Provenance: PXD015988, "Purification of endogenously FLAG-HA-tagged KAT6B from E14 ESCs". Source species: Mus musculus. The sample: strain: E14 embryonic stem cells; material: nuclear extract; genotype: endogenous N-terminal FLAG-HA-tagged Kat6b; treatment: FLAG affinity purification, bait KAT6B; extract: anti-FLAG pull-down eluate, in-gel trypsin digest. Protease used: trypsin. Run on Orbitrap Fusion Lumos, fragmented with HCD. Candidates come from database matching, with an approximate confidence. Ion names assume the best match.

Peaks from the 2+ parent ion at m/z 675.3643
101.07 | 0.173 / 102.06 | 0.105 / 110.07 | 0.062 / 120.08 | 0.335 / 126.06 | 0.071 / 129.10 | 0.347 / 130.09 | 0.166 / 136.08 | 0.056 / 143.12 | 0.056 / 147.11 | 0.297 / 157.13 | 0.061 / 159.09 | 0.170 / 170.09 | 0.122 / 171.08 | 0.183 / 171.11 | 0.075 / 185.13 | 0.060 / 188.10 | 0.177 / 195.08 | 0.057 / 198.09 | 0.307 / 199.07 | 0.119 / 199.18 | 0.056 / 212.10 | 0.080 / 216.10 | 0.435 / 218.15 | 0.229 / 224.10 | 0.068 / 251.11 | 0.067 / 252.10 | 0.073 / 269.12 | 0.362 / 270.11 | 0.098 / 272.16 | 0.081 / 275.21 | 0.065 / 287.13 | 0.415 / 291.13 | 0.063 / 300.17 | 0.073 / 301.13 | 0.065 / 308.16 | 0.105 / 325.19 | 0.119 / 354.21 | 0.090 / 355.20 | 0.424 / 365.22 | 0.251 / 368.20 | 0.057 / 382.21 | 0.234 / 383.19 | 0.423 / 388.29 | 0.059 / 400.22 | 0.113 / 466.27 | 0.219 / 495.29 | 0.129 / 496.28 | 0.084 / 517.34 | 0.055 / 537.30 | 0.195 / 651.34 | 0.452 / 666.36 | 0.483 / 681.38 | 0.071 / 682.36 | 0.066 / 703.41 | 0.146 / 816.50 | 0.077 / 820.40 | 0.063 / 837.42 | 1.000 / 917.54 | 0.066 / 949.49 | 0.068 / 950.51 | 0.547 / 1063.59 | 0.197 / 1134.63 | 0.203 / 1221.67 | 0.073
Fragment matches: 147.11 [y1 +K], 218.15 [y2 +A], 365.22 [y3 +F], 466.27 [y4 +T], 537.30 [y5 +A], 651.34 [y6 +N], 837.42 [y7 +W], 950.51 [y8 +L], 1063.59 [y9 +L], 1134.63 [y10 +A], 1221.67 [y11 +S], 216.10 [b2 +QS], 287.13 [b3 +A], 400.22 [b4 +L], 129.10 [y1-H2O], 130.09 [y1-NH3], 820.40 [y7-NH3], 198.09 [b2-H2O], 199.07 [b2-NH3], 269.12 [b3-H2O], 270.11 [b3-NH3], 382.21 [b4-H2O], 383.19 [b4-NH3], 495.29 [b5-H2O], 681.38 [b6-H2O], 682.36 [b6-NH3], 101.07 [a1], 188.10 [a2], 666.36 [precursor-H2O^2], 157.13 [int(AL-CO)], 185.13 [int(AL)], 272.16 [int(SAL)], 300.17 [int(LW)], 301.13 [int(WN)], 120.08 [F immonium], 159.09 [W immonium]
Best match: QSALLWNATFAK (0.99)
Mods: none | Theoretical neutral mass: 1348.7139 Da | Error: +0.1 ppm | Bonds covered: 11 of 11 | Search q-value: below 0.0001 | Protein: Telomere-associated protein RIF1 (Rif1, Q6PR54) | Location: 927-938 | Neutral mass: 1348.714 Da | Order not fixed by the main ion series: none
Apparently also in the isolation window: NPLFC[Carbamidomethyl]GAENTTLWELKK [z=3] - 212.10 [b2], 275.21 [y2], 325.19 [b3], 388.29 [y3], 517.34 [y4], 703.41 [y5], 816.50 [y6], 917.54 [y7]